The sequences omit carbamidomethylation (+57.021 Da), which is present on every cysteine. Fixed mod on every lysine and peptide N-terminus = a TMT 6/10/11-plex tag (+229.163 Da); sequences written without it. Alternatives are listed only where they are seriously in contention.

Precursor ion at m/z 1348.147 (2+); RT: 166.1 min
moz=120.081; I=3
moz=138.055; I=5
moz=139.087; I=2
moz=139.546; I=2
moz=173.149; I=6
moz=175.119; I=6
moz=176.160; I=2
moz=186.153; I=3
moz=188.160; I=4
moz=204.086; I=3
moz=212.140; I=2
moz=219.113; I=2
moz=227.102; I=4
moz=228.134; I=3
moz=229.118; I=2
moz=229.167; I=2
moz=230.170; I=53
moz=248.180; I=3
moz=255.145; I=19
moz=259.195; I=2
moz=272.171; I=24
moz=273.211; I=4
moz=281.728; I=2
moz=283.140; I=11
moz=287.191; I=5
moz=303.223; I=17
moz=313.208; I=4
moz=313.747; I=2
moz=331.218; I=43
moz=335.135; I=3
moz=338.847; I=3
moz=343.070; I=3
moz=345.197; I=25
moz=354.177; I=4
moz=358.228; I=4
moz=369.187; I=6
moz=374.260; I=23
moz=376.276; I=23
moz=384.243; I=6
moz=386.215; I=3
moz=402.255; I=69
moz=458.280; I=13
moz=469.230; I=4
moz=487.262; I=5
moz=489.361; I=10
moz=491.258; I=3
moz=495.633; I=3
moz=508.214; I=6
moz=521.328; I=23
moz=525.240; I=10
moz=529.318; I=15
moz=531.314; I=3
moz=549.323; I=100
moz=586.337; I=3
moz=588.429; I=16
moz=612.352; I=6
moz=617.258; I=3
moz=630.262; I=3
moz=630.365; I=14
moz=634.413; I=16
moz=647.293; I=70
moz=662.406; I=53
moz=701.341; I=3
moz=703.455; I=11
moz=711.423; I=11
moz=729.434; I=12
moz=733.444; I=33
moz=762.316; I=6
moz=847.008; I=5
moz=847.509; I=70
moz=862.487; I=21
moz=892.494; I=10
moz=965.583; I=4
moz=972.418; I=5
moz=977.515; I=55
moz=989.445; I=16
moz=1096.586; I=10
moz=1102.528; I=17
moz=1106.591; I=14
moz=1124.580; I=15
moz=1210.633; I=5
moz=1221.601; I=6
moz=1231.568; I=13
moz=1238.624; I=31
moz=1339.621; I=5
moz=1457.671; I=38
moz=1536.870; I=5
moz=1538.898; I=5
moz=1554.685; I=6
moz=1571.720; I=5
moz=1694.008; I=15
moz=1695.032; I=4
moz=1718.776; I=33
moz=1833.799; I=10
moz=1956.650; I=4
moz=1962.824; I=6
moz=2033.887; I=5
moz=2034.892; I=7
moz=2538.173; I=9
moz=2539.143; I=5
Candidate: TAFLAEDFNPEEINLDCTNPR 99%
Modifications: only the fixed ones
Chemical formula: C114[13C]4H180N29[15N]O40S
Monoisotopic mass: 2694.2798 Da
Matched intensity: 68%
Cleavages seen: 18 of 20
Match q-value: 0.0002
Precursor neutral mass: 2694.279 Da
What each peak is:
549.32 b3
647.29 y5
402.26 b2
977.52 b7
662.41 b4
230.17 tag ion
331.22 b1
1457.67 y12
733.44 b5
1718.78 y14
1238.62 b9
272.17 y2
374.26 a2
521.33 a3
862.49 b6
255.15 y2-NH3
1102.53 y9
303.22 a1
634.41 a4
989.45 y8
1124.58 b8
1231.57 y10
1833.80 y15
1096.59 a8
2034.89 y17 iso1
384.24 b2-H2O
762.32 y6
1221.60 b9-NH3
369.19 y3-NH3
175.12 y1
1554.69 y13-NH3
1339.62 precursor-NH3²⁺
1210.63 a9
1571.72 y13
972.42 y8-NH3
2033.89 y17
487.26 y4
469.23 PEEI internal
227.10 PE internal
531.31 b3-H2O
630.26 y5-NH3
386.22 y3
120.08 imm(F)
228.13 IN internal
229.12 LD internal
219.11 AF internal

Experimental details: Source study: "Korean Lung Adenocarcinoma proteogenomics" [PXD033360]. Origin (species): Homo sapiens. Sample details: material: lung tissue; clinical group: never-smoker lung adenocarcinoma without EGFR or ALK alteration; extract: tryptic peptides, high-pH reversed-phase fraction, global proteome; fraction: 3. Cleaved with trypsin. MS instrument: Q Exactive | fragmentation: HCD.